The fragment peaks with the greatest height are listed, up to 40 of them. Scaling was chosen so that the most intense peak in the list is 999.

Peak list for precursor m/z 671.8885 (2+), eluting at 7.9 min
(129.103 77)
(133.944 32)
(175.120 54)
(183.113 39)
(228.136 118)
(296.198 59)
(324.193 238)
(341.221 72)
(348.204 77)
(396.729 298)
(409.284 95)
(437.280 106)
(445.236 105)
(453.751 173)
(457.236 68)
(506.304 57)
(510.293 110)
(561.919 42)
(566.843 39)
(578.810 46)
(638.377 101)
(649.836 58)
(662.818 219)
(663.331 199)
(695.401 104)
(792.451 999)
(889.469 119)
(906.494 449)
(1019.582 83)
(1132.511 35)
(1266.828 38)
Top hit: (pyro)-QVIINPGPTHKR, firm, 99%
Molecular formula: C60H99N19O16
Theoretical neutral mass: 1341.7517 Da
Matched intensity: 79%
Neutral mass: 1341.762 Da
Peak identities:
175.120 y1
638.377 y5
695.401 y6
348.204 y6(2+)
792.451 y7
396.729 y7(2+)
906.494 y8
453.751 y8(2+)
1019.582 y9
510.293 y9(2+)
324.193 b3
437.280 b4
889.469 y8-NH3
445.236 y8-NH3(2+)
183.113 a2
296.198 a3
409.284 a4
228.136 int IN
341.221 int IIN

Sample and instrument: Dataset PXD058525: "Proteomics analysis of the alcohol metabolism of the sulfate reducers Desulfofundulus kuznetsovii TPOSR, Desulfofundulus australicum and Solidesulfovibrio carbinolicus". The sample: material: cells; genotype: wild type; treatment: electron donor: ethanol; dose: 20 mM; medium: sulfate basal medium with cobalt and vitamin B12; time: mid-exponential phase. Enzymatic digestion was performed using trypsin. Instrument = Orbitrap Exploris 480; fragmentation = HCD.